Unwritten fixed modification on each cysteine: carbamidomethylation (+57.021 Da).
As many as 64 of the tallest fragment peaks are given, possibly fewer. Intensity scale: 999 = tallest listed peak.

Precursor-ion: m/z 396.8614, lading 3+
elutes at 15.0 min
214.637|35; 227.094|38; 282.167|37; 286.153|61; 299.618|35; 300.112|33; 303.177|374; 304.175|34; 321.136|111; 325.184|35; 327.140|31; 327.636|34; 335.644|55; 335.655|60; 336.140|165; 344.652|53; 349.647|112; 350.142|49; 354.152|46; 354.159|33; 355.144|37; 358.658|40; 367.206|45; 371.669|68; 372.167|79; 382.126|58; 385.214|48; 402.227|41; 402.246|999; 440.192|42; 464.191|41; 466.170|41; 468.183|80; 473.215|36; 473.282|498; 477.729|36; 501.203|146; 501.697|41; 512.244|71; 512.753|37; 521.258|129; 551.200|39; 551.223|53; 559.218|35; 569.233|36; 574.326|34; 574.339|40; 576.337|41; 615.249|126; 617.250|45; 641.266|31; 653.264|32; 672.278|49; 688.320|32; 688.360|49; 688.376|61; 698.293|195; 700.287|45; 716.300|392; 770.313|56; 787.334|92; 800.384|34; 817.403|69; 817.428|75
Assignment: FSHENTAVQR
Match confidence: 99%
Mods: none | Chemical formula: C50H77N17O17 | Theoretical neutral mass: 1187.5683 Da | Precursor mass error: -5.0 ppm | Intensity explained: 68% | Cleavages seen: 7 of 9 | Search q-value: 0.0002 | Observed mass: 1187.562 Da
Fragment annotation: y2-NH3 = 286.153, b5-NH3²⁺ = 299.618, y2 = 303.177, b6-H2O²⁺ = 349.647, b6-NH3²⁺ = 350.142, b3-H2O = 354.159, b6²⁺ = 358.658, b3 = 372.167, y3-NH3 = 385.214, y3 = 402.246, int SHEN = 468.183, a4 = 473.215, y4 = 473.282, b4 = 501.203, y9-H2O²⁺ = 512.244, y9-NH3²⁺ = 512.753, y9²⁺ = 521.258, y5 = 574.326, b5 = 615.249, y6 = 688.376, b6-H2O = 698.293, b6 = 716.300, b7-NH3 = 770.313, b7 = 787.334, y7-NH3 = 800.384, y7 = 817.428

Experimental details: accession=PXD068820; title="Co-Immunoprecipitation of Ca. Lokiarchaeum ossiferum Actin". In terms of species, the sample is from Candidatus Lokiarchaeum ossiferum. Cleaved with trypsin. Recorded on timsTOF HT.